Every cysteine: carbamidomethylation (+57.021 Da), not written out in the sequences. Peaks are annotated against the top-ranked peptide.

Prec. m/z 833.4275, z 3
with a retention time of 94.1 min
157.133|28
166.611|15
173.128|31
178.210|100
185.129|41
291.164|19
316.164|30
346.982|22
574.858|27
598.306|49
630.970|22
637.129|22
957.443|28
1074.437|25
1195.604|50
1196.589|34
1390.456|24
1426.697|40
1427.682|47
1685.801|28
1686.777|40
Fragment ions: y8 at 1195.604 | y8^2 at 598.306 | y11 at 1426.697 | y13 at 1685.801 | b2 at 185.129 | a2 at 157.133 | int PAF at 316.164
Sequence: ALTPAFLVCVGSSPFCK(gg)NFLR (0.60)

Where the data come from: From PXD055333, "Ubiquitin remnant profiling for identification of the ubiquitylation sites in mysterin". The sample comes from Homo sapiens. Recorded for this sample: strain: HEK293T; material: cells; genotype: mysterin RING finger and RZ finger mutant (H4014N/H4509A) overexpression; extract: K-ε-GG ubiquitin remnant peptide enrichment. Digestion was done with trypsin. Data were collected with HCD fragmentation on Orbitrap Fusion Lumos.